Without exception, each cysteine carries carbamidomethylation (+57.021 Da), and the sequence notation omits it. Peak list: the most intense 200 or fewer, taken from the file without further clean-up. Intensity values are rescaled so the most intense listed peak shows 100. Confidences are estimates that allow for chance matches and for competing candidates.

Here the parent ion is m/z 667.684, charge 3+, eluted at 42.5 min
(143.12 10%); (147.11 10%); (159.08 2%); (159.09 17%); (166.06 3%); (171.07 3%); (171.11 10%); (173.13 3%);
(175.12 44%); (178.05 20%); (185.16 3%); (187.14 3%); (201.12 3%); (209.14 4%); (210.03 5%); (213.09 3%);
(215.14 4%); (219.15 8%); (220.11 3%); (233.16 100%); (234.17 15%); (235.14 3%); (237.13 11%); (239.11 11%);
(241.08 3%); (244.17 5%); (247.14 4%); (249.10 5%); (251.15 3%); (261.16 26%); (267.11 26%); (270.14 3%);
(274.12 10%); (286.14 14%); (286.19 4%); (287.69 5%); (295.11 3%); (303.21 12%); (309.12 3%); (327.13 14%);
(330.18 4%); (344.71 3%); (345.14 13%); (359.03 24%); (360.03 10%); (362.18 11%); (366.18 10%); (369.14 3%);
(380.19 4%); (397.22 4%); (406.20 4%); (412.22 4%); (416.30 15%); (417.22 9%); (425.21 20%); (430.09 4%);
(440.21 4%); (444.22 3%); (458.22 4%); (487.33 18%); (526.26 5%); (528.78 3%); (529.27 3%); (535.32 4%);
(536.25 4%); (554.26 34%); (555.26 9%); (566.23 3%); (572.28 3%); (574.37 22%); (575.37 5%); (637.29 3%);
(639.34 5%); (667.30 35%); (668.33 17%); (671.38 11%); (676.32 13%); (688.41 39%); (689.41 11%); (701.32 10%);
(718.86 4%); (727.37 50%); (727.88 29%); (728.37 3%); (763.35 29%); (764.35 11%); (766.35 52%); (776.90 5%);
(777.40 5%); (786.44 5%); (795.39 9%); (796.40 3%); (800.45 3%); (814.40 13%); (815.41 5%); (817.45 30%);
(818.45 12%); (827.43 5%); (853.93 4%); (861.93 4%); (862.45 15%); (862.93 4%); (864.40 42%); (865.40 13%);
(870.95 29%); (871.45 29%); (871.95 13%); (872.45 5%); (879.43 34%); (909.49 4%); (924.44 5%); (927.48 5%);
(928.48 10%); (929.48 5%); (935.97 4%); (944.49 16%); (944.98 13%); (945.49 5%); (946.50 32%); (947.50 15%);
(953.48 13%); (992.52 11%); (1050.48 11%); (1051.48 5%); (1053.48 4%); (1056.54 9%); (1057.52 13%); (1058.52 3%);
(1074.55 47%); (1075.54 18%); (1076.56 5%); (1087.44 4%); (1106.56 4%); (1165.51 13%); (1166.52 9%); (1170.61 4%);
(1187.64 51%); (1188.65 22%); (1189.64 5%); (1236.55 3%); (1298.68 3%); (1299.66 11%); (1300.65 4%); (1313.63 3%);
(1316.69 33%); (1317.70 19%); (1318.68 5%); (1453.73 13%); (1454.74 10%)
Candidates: {"LFSTVHEIQEENSAIKR": 0.99}
Mods: none
Formula: C87H141N25O29
Share of listed intensity explained: 57%
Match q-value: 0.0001
Protein: Uncharacterized protein (DPMN_063415, A0A9D4HL40)
Species: Dreissena polymorpha
Precursor neutral mass: 2000.030 Da
Fragment ions: 159.08 [SA internal] | 173.13 [TV-CO internal] | 175.12 [y1] | 201.12 [TV internal] | 209.14 [VH-CO internal] | 233.16 [a2] | 234.17 [a2 M+1] | 237.13 [VH internal] | 239.11 [HE-CO internal] | 244.17 [y4(2+)] | 249.10 [HE-H2O internal] | 261.16 [b2] | 267.11 [HE internal] | 286.19 [y2-NH3] | 287.69 [y5(2+)] | 303.21 [y2] | 330.18 [b3-H2O] | 344.71 [y6(2+)] | 362.18 [HEI-H2O internal] | 366.18 [VHE internal] | 380.19 [HEI internal] | 416.30 [y3] | 425.21 [STVH internal] | 487.33 [y4] | 528.78 [y9-H2O(2+)] | 574.37 [y5] | 575.37 [y5 M+1] | 671.38 [y6-NH3] | 688.41 [y6] | 689.41 [y6 M+1] | 718.86 [y12-NH3(2+)] | 727.37 [y12(2+)] | 727.88 [y12(2+) M+1] | 728.37 [y12(2+) M+2] | 776.90 [y13(2+)] | 777.40 [y13(2+) M+1] | 814.40 [b7] | 815.41 [b7 M+1] | 817.45 [y7] | 827.43 [y14(2+)] | 861.93 [y15-H2O(2+)] | 870.95 [y15(2+)] | 871.45 [y15(2+) M+1] | 871.95 [y15(2+) M+2] | 872.45 [y15(2+) M+3] | 909.49 [b8-H2O] | 927.48 [b8] | 928.48 [y8-H2O] | 929.48 [y8-H2O M+1] | 935.97 [y16-NH3(2+)] | 944.49 [y16(2+)] | 946.50 [y8] | 947.50 [y8 M+1] | 1056.54 [y9-H2O] | 1057.52 [y9-NH3] | 1058.52 [y9-NH3 M+1] | 1074.55 [y9] | 1170.61 [y10-NH3] | 1187.64 [y10] | 1188.65 [y10 M+1] | 1189.64 [y10 M+2] | 1298.68 [y11-H2O] | 1299.66 [y11-NH3] | 1300.65 [y11-NH3 M+1] | 1313.63 [b11] | 1316.69 [y11] | 1317.70 [y11 M+1] | 1453.73 [y12] | 1454.74 [y12 M+1]

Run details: The biological source of the sample is Dreissena polymorpha. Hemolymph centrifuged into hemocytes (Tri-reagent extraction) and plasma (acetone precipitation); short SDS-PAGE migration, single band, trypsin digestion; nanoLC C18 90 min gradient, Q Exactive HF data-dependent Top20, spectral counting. Protein cleavage by trypsin. Which instrument? Q Exactive HF.